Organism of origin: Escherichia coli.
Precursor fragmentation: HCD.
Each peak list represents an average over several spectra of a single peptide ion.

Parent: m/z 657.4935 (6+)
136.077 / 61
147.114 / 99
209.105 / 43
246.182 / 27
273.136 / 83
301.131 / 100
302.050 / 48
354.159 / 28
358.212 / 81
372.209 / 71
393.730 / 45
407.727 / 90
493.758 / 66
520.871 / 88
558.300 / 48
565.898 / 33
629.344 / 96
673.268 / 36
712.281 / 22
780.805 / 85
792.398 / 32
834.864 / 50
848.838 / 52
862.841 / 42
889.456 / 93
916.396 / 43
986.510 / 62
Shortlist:
1. VHRVNHAPANAQEHEAARPSPQHQYQPPYASAQPR	uncertain, 60%
Fragment matches: 558.300 -> y5 | 629.344 -> y6 | 792.398 -> y7 | 889.456 -> y8 | 986.510 -> y9 | 493.758 -> y9++ | 372.209 -> b6++ | 407.727 -> b7++ | 136.077 -> immonium Y